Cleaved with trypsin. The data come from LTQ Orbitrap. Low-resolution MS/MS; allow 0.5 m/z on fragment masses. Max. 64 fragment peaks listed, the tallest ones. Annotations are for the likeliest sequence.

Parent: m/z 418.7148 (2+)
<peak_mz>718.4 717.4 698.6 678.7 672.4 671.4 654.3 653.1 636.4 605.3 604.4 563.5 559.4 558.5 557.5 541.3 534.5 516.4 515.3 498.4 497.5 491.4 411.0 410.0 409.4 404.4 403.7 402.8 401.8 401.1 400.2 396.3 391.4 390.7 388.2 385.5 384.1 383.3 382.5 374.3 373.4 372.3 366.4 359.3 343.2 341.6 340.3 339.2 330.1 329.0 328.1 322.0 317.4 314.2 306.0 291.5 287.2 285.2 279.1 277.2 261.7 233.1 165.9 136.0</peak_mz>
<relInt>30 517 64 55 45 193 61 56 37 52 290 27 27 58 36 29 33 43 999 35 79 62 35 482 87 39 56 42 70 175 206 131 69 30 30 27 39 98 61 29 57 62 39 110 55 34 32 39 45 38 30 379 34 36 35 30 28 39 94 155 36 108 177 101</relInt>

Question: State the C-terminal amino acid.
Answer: That is threonine (T).

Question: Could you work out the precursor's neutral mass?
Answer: (m/z − 1.00728) × 2 = 835.415 Da.

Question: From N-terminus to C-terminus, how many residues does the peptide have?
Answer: Its length is 8 residues.

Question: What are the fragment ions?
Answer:
ion	m/z
y2 +IT	233.1
y5 +PGQ	515.3
b3 +SAY	322.0
b6 +PGQ	604.4
b7 +I	717.4
y4-H2O	400.2
p-H2O++	410.0
immonium Y	136.0
y5 M+1	516.4
b6 M+1	605.3
b7 M+1	718.4

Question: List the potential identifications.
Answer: SAYPGQIT
Estimated probability: 95%

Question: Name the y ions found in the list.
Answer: y2 and y5.